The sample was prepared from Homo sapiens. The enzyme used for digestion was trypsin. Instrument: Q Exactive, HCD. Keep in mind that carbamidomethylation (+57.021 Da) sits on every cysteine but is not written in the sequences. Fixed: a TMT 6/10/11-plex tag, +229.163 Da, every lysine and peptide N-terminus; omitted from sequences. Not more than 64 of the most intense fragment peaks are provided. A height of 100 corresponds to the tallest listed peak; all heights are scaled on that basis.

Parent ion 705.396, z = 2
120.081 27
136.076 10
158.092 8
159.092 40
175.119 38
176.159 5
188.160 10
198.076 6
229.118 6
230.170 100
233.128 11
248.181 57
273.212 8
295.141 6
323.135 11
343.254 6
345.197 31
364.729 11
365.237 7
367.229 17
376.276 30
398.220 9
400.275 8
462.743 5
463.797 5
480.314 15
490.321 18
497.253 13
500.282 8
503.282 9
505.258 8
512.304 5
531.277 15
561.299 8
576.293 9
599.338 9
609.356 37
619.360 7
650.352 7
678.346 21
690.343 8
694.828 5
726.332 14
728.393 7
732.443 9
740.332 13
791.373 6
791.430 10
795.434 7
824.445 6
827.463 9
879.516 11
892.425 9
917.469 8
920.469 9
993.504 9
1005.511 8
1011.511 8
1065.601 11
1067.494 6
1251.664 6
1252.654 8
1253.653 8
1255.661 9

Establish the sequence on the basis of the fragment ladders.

Neutral precursor mass: 1408.777 Da, from m/z 705.396 at charge 2+.

Starting from water plus a proton (19.018), the y series reads from the C-terminus:
y1 376.276: +357.258 = K(+229.16)
y2 490.321: +114.045 = N
y3 619.360: +129.039 = E
y4 732.443: +113.083 = L/I
y5 879.516: +147.073 = F
y6 1065.601: +186.085 = W
Gap between the last y ion and the whole peptide (MH+): 344.18 = D with the terminal +229.16

The b series goes from the N-terminus, and its starting value is a proton (1.007):
b1 345.197: +344.190 = D with the terminal +229.16
b2 531.277: +186.080 = W
b3 678.346: +147.069 = F
b4 791.430: +113.084 = L/I
b5 920.469: +129.039 = E
What is left from the last b ion to MH+ less water: 471.31 = possibly K(+229.16) + N

Spectrum assigned to DWFLENK (calc. 1408.776 Da). The steps do not tell L from I, so the letters chosen there are not shown by the ladders.

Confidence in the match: firm, 99%
Labelled peaks: F immonium at 120.08; W immonium at 159.09; tag ion at 230.17; b1 at 345.20; y1 at 376.28; y2 at 490.32; a2 at 503.28; b2 at 531.28; y3 at 619.36; a3 at 650.35; b3 at 678.35; y4 at 732.44; b4 at 791.43; y5 at 879.52; b5 at 920.47; y6 at 1065.60